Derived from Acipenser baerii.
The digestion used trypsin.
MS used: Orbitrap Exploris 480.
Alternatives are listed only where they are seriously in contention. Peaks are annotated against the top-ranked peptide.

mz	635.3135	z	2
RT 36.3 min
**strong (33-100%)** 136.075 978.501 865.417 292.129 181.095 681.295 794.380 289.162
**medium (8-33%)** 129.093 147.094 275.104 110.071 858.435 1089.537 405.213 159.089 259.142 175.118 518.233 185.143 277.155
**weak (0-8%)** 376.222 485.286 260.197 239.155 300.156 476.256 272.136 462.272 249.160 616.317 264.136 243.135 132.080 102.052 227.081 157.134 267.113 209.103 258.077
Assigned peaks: 175.118 y1 +R, 289.162 y2 +N, 518.233 y4 +ND, 681.295 y5 +Y, 794.380 y6 +I, 865.417 y7 +A, 978.501 y8 +I, 292.129 b2 +YQ, 405.213 b3 +I, 476.256 b4 +A, 272.136 y2-NH3, 1089.537 y9-NH3, 275.104 b2-NH3, 264.136 a2, 249.160 IY-CO internal, 277.155 IY internal, 136.075 immonium Y
Proposed peptides:
- YQIAIYNDNR (very high, 99%)
Chemical formula: C56H84N16O18
Calculated monoisotopic mass: 1268.6149 Da
Error: -2.0 ppm
Bond coverage: 7 of 9
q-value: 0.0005
Protein: Vitellogenin (EOD39_12989, A0A662YPP2)
Observed mass: 1268.612 Da